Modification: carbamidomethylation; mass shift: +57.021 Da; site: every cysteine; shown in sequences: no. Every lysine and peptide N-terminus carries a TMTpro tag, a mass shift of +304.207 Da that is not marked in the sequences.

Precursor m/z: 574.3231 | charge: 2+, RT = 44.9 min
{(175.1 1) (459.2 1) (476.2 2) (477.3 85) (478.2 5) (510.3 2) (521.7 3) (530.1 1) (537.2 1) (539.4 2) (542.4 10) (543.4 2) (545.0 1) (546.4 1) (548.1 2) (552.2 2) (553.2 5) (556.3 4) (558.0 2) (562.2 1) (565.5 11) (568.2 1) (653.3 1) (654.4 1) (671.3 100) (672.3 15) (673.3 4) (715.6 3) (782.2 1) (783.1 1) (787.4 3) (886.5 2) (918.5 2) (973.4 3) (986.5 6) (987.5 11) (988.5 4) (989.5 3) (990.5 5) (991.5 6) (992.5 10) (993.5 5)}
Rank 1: GDPVNVSR (confidence 0.95)
Modified residues: only the fixed ones
Mass error: -0.1 ppm
Intensity explained: 69%
Cleavages seen: 5 of 7
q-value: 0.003
Source protein: Protein-glutamine gamma-glutamyltransferase K (TGM1, P22735)
Residues: 316-323
Taxon: Homo sapiens
Precursor neutral mass: 1146.632 Da
Order not shown by the fragments: G1-D2, P3-V4
Marked peaks:
* 175.1 = y1 +R
* 671.3 = y6
* 477.3 = b2 +GD
* 673.3 = b4 +PV
* 787.4 = b5 +N
* 886.5 = b6 +V
* 973.4 = b7 +S
* 653.3 = y6-H2O
* 565.5 = precursor-H2O^2+
* 478.2 = b2 M+1
* 672.3 = y6 M+1

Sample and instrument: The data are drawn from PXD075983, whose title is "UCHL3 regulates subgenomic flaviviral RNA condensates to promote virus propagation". The sample is from Homo sapiens. The study asks which host proteins associate with Zika virus subgenomic flaviviral RNA (sfRNA) during infection. HEK293 cells expressing a BoxB-tagged sfRNA or a control RNA motif together with the BASU biotin ligase were infected with Zika virus or mock-infected, and biotinylated proteins were captured on streptavidin and quantified by isobaric-labelled LC-MS/MS. Biotin-labelled proteins captured on streptavidin magnetic beads, eluted by boiling, digested, TMT labelled, peptides fractionated; LC-MS/MS on Q Exactive Orbitrap. The sample: strain: HEK293; material: streptavidin pulldown of cell lysate; extract: biotinylated proteins (BASU proximity labelling, streptavidin enrichment); mixed conditions: ZIKV sfRNA-BoxB or control RNA motif, Zika virus or mock infection. The peptides result from digestion with trypsin. Fragmentation by CID; spectra measured on Q Exactive HF. Fragment tolerance: 0.5 m/z.